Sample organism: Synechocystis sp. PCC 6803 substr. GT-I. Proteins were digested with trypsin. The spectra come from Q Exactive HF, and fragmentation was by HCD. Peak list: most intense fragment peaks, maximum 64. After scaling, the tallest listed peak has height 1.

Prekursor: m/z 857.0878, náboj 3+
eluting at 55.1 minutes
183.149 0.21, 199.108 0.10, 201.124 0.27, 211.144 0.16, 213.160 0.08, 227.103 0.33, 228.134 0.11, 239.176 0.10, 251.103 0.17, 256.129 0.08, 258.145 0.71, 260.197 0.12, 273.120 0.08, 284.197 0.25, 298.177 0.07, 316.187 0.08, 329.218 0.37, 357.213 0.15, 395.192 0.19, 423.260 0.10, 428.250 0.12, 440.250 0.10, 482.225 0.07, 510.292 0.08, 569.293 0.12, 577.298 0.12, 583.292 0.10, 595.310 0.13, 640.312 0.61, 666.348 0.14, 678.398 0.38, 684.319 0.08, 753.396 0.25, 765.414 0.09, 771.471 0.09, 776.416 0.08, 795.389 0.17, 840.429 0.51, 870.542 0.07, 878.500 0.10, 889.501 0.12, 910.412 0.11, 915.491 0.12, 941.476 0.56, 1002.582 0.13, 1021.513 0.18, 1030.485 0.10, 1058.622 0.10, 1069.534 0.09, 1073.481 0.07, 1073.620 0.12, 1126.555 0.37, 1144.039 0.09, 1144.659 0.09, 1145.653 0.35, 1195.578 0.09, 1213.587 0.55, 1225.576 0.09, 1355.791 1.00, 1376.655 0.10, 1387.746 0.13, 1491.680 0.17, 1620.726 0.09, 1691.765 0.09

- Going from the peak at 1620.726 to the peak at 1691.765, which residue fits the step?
  The gap is 71.039, which matches alanine (A), residue mass 71.037.

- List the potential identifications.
  AVLPEPASLAEN[Deamidated]YSGQTSIGC[Carbamidomethyl]YIK - 98%

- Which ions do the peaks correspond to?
  m/z 260.197: y2 +IK
m/z 423.260: y3 +Y
m/z 583.292: y4 +C[Carbamidomethyl]
m/z 640.312: y5 +G
m/z 753.396: y6 +I
m/z 840.429: y7 +S
m/z 941.476: y8 +T
m/z 1069.534: y9 +Q
m/z 1126.555: y10 +G
m/z 1213.587: y11 +S
m/z 1376.655: y12 +Y
m/z 1491.680: y13 +N[Deamidated]
m/z 1620.726: y14 +E
m/z 1691.765: y15 +A
m/z 1030.485: y19^2
m/z 284.197: b3 +AVL
m/z 510.292: b5 +PE
m/z 765.414: b8 +PAS
m/z 878.500: b9 +L
m/z 1195.578: y11-H2O
m/z 256.129: internal PAS
m/z 258.145: internal SIG
m/z 273.120: internal SGQ
m/z 395.192: internal PEPA
m/z 440.250: internal PASLA
m/z 482.225: internal PEPAS
m/z 569.293: internal PASLAE
m/z 595.310: internal PEPASL

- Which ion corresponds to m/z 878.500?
  Identity of m/z 878.500: b9 - the first 9 residues (AVLPEPASL), charge 1+.